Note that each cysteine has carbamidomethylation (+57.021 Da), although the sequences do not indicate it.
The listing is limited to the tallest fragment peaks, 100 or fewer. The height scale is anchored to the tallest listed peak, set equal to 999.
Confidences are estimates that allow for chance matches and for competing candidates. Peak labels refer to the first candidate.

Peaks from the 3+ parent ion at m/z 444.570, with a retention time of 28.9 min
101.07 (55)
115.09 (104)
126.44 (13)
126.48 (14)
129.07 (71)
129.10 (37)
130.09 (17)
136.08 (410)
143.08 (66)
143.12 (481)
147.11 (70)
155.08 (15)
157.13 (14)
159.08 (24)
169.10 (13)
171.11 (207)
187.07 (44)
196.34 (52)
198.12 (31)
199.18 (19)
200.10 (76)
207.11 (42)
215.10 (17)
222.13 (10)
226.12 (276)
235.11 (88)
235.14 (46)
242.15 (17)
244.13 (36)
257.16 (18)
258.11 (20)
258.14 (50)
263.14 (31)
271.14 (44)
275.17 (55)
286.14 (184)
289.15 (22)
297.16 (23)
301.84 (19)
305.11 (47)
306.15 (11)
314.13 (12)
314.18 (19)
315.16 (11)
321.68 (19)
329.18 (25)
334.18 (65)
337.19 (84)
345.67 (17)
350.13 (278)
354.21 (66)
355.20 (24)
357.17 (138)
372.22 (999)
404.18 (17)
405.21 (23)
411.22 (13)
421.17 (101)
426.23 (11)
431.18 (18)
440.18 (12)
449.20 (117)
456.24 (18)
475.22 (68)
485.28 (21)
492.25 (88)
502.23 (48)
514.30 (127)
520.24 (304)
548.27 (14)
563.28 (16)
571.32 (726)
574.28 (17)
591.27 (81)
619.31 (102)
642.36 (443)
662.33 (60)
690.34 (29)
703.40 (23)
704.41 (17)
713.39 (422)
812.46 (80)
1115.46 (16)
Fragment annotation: y1 +K 147.11, y2 +Q 275.17, y3 +P 372.22, y4++ +A 222.13, y5 +A 514.30, y6 +G 571.32, y7 +A 642.36, y7++ 321.68, y8 +A 713.39, y9 +V 812.46, b2 +AV 171.11, b3 +D 286.14, b4 +A 357.17, b5 +Y 520.24, b6 +V 619.31, b7 +A 690.34, y1-H2O 129.10, y1-NH3 130.09, y2-H2O 257.16, y3-H2O 354.21, y3-NH3 355.20, y4-NH3 426.23, b5-H2O 502.23, a2 143.12, a3 258.14, a4 329.18, int(AA-CO) 115.09, int(AG) 129.07, int(AA) 143.08, int(DA-CO) 159.08, int(AP) 169.10, int(DA) 187.07, int(PQ-CO) 198.12, int(AAG) 200.10, int(AY-CO) 207.11, int(VD) 215.10, int(PQ) 226.12, int(AY) 235.11, int(YV-CO) 235.14, int(VAA) 242.15, int(YV) 263.14, int(AAGA) 271.14, int(APQ) 297.16, int(AYV) 334.18, int(DAY) 350.13, int(AYVA) 405.21, int(VDAY) 449.20, imm(Q) 101.07, imm(Y) 136.08
Suggested sequence: AVDAYVAAGAAPQK
How sure: 99%
PTMs: none
Molecular formula: C59H94N16O19
Calculated mass: 1330.6881 Da
Cleavages seen: 12 of 13
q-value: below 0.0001
From protein: chitinase (SMACR_07398, A0A8S8ZNH4)
Location: 237-250
Taxon: Sordaria macrospora
Observed mass: 1330.688 Da
Order taken from the database: A1-V2

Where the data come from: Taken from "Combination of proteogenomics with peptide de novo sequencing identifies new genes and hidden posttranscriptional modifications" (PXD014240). The sample originates from Sordaria macrospora. Enzyme: trypsin.